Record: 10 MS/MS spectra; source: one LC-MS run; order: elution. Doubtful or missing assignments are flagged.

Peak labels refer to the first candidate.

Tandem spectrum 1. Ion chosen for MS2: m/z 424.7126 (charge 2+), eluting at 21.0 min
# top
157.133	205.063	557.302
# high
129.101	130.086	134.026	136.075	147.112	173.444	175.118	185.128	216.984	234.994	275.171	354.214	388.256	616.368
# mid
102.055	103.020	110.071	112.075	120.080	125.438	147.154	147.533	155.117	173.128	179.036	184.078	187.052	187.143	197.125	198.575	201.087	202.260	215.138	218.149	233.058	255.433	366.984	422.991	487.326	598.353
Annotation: 147.11 -> y1 +K, 218.15 -> y2 +A, 275.17 -> y3 +G, 388.26 -> y4 +I, 487.33 -> y5 +V, 616.37 -> y6 +E, 233.06 -> b2 +C[+58.0055]A, 129.10 -> y1-H2O, 130.09 -> y1-NH3, 598.35 -> y6-H2O, 134.03 -> a1, 205.06 -> a2, 102.06 -> imm E
Best candidate: C[+58.0055]AEVIGAK
Posterior probability: 0.90
Also possible: nothing close
Organism: Mus musculus
Observed mass: 847.411 Da

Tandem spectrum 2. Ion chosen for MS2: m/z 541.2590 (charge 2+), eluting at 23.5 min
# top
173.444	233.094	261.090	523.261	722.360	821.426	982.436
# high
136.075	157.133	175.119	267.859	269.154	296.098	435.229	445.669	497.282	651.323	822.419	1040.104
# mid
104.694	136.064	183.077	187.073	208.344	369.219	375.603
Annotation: 175.12 -> y1 +R, 523.26 -> y4 +GYQ, 651.32 -> y5 +Q, 722.36 -> y6 +A, 821.43 -> y7 +V, 982.44 -> y8 +C[+58.0055], 261.09 -> b2 +VC[+58.0055], 233.09 -> a2, 136.08 -> imm Y
Best candidate: VC[+58.0055]VAQGYQR
Posterior probability: 0.90
Also possible: nothing close
Organism: Mus musculus
Observed mass: 1080.503 Da

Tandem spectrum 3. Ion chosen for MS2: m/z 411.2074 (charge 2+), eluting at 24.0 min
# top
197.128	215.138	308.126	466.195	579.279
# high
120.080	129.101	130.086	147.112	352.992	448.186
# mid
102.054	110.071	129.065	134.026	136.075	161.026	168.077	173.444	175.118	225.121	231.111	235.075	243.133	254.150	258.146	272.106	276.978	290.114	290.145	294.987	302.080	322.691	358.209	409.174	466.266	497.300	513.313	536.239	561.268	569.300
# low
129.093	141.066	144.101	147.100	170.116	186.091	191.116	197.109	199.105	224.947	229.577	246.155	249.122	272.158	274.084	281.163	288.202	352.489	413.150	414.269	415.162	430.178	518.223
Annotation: 147.11 -> y1 +K, 308.13 -> y2 +C[+58.0055], 409.17 -> y3 +T, 466.20 -> y4 +G, 579.28 -> y5 +L, 290.15 -> y5++, 243.13 -> b2 +EI, 129.10 -> y1-H2O, 130.09 -> y1-NH3, 290.11 -> y2-H2O, 448.19 -> y4-H2O, 561.27 -> y5-H2O, 225.12 -> b2-H2O, 102.05 -> a1, 215.14 -> a2, 254.15 -> LGT-H2O internal, 272.16 -> LGT internal
Best candidate: EILGTC[+58.0055]K
Posterior probability: 0.90
Also possible: nothing close
Organism: Mus musculus
Observed mass: 820.400 Da

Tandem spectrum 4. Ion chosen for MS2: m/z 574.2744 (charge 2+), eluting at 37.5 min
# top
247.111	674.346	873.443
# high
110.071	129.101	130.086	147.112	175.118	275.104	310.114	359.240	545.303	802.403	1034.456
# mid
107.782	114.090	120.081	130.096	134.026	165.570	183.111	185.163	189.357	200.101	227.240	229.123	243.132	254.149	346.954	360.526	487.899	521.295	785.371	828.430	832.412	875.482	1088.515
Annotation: 175.12 -> y1 +R, 359.24 -> y3 +AL, 545.30 -> y5 +AD, 674.35 -> y6 +E, 802.40 -> y7 +Q, 873.44 -> y8 +A, 1034.46 -> y9 +C[+58.0055], 275.10 -> b2 +LC[+58.0055], 785.37 -> y7-NH3, 247.11 -> a2, 200.10 -> AQ internal
Best candidate: LC[+58.0055]AQEADALR
Posterior probability: 0.90
Also possible: nothing close
Organism: Mus musculus
Observed mass: 1146.534 Da

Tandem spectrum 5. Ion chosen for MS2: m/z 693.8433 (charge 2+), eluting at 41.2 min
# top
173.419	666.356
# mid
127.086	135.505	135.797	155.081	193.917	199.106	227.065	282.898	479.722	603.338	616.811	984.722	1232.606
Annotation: 666.36 -> y6, 1232.61 -> y11, 616.81 -> y11++, 155.08 -> b2 +GP, 127.09 -> a2
Best candidate: GPPPAWDPPPAER
Posterior probability: 0.60
Also possible: nothing close
Observed mass: 1385.672 Da

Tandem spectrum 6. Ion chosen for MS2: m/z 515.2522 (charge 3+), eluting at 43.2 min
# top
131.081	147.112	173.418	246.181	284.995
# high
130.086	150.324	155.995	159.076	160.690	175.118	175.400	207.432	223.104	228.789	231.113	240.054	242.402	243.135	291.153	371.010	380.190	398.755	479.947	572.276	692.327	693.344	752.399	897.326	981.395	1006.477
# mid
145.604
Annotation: 147.11 -> y1 +K, 246.18 -> y2 +V, 692.33 -> y6, 1006.48 -> y9 +SVQ, 572.28 -> y10++ +H, 693.34 -> y12++ +LE, 159.08 -> b2 +SA, 130.09 -> y1-NH3, 131.08 -> a2, 243.14 -> LE internal, 380.19 -> LEH internal
Best candidate: SALEHSVQC[+58.0055]AVDVK
Posterior probability: 0.90
Also possible: nothing close
Organism: Mus musculus
Observed mass: 1542.735 Da

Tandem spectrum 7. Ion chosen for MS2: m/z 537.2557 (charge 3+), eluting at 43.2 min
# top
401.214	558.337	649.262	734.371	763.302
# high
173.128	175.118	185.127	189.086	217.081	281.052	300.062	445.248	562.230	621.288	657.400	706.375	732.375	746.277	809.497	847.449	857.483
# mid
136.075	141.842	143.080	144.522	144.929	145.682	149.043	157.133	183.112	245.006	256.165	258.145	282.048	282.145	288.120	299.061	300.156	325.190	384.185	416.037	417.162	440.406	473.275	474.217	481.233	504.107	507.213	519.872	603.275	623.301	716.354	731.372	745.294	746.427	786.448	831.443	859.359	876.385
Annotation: 175.12 -> y1 +R, 401.21 -> y3 +PE, 562.23 -> y4 +C[+58.0055], 649.26 -> y5 +S, 763.30 -> y6 +N, 876.39 -> y7 +L, 258.15 -> b2 +KE, 474.22 -> b4 +SE, 621.29 -> b5 +F, 734.37 -> b6 +L, 847.45 -> b7 +L, 384.19 -> y3-NH3, 745.29 -> y6-H2O, 746.28 -> y6-NH3, 859.36 -> y7-NH3, 603.28 -> b5-H2O, 716.35 -> b6-H2O, 706.38 -> a6, 189.09 -> ES-CO internal, 217.08 -> ES internal
Best candidate: KESEFLLNSC[+58.0055]PER
Posterior probability: 0.90
Also possible: nothing close
Organism: Mus musculus
Observed mass: 1608.745 Da

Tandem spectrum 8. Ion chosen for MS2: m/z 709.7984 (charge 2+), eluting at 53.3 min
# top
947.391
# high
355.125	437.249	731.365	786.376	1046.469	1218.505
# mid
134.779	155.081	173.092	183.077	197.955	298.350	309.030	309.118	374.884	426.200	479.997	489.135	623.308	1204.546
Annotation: 437.25 -> y3 +VYR, 623.31 -> y5 +AD, 786.38 -> y6 +Y, 947.39 -> y7 +C[+58.0055], 1218.51 -> y10 +GDV, 183.08 -> b2-H2O, 355.13 -> b4-H2O, 173.09 -> a2
Best candidate: EAGDVC[+58.0055]YADVYR
Posterior probability: 0.90
Also possible: nothing close
Organism: Mus musculus
Observed mass: 1417.582 Da

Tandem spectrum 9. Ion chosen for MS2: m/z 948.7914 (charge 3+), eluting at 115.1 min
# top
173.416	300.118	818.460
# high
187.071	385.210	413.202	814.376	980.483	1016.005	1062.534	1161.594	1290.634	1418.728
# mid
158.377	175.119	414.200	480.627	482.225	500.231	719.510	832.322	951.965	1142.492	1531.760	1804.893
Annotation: 175.12 -> y1 +R, 818.46 -> y7, 1062.53 -> y9 +DE, 1161.59 -> y10 +V, 1290.63 -> y11 +E, 1418.73 -> y12 +Q, 1531.76 -> y13 +L, 951.97 -> y16++ +PLC[+58.0055], 980.48 -> y17++ +G, 1016.01 -> y18++ +A, 300.12 -> b3 +[+42.0106]-AAD, 413.20 -> b4 +I, 500.23 -> b5 +S, 814.38 -> b7 +QW, 482.23 -> b5-H2O, 385.21 -> a4, 187.07 -> AD internal
Best candidate: [+42.0106]-AADISQWAGPLC[+58.0055]LQEVDEPPQHALR
Posterior probability: 0.90
Also possible: nothing close
Organism: Mus musculus
Observed mass: 2843.352 Da

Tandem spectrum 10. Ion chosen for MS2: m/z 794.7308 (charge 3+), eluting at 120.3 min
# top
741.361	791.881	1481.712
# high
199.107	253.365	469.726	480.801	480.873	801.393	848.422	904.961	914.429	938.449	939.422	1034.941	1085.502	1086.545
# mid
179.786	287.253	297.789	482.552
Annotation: 801.39 -> y7, 938.45 -> y8 +H, 469.73 -> y8++, 1085.50 -> y9 +F, 1481.71 -> y13, 741.36 -> y13++, 791.88 -> y14++ +T, 848.42 -> y15++ +L, 904.96 -> y16++ +L, 199.11 -> b2 +TP
Best candidate: TPTC[+58.0055]LLLTPEGIFHSFGYTAR
Posterior probability: 0.90
Also possible: nothing close
Organism: Mus musculus
Observed mass: 2381.171 Da

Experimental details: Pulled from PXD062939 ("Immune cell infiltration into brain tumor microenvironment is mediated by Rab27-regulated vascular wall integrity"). The sample comes from Mus musculus. Brains digested with collagenase/dispase, Percoll cleanup, anti-CD31-APC FACS sorting into RIPA lysis buffer; label-free LC-MS/MS on Orbitrap Fusion (MS1 120k, HCD MS2 15k), Mascot search, Scaffold spectral counting. The sample: genotype: Rab27a/b double heterozygous; time: 3 months of age. Digestion of the proteins employed trypsin. Instrument = Orbitrap Fusion.